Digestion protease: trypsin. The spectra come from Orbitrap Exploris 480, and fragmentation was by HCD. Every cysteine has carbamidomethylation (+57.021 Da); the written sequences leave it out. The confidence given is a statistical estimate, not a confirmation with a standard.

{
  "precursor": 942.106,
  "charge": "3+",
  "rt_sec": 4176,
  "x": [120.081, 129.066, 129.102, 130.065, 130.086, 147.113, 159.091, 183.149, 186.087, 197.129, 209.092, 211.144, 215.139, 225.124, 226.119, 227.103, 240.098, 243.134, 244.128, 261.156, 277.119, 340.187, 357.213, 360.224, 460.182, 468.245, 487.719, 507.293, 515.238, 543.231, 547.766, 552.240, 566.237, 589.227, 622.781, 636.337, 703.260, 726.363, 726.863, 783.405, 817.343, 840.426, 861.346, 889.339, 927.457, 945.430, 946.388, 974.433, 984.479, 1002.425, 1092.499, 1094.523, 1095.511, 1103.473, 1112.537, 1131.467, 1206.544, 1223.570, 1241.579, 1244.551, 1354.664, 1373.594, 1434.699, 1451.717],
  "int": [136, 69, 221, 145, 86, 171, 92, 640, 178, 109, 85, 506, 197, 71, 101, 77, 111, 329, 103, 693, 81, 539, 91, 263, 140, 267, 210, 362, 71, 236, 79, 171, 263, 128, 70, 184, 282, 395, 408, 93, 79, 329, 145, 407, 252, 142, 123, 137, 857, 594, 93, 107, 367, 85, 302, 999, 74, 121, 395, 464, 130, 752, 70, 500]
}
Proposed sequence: GQYGHCWIEIEPLEQGSGFEFVNK (confidence 99%)
PTMs: only the fixed ones | Molecular formula: C128H182N32O39S | Theoretical neutral mass: 2823.2963 Da | Backbone bonds with an ion: 20 of 23 | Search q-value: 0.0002
Identified fragments:
| m/z | ion |
|---|---|
| 120.081 | Imm-F |
| 129.102 | y1-H2O |
| 130.086 | y1-NH3 |
| 147.113 | y1 |
| 159.091 | Imm-W |
| 183.149 | PL-CO internal |
| 186.087 | b2 |
| 209.092 | EP-H2O internal |
| 211.144 | PL internal |
| 215.139 | IE-CO internal |
| 225.124 | IE-H2O internal |
| 227.103 | EP internal |
| 243.134 | IE internal |
| 244.128 | y2-NH3 |
| 261.156 | y2 |
| 277.119 | FE internal |
| 340.187 | IEP internal |
| 360.224 | y3 |
| 468.245 | PLEQ internal |
| 507.293 | y4 |
| 515.238 | a5 |
| 543.231 | b5 |
| 547.766 | y10-H2O²⁺ |
| 566.237 | b9²⁺ |
| 622.781 | b10²⁺ |
| 636.337 | y5 |
| 703.260 | b6 |
| 726.363 | y13²⁺ |
| 726.863 | y13²⁺ M+1 |
| 783.405 | y6 |
| 840.426 | y7 |
| 861.346 | a7 |
| 889.339 | b7 |
| 927.457 | y8 |
| 974.433 | a8 |
| 984.479 | y9 |
| 1002.425 | b8 |
| 1094.523 | y10-H2O |
| 1095.511 | y10-NH3 |
| 1103.473 | a9 |
| 1112.537 | y10 |
| 1131.467 | b9 |
| 1223.570 | y11-H2O |
| 1241.579 | y11 |
| 1244.551 | b10 |
| 1354.664 | y12 |
| 1373.594 | b11 |
| 1434.699 | y13-NH3 |
| 1451.717 | y13 |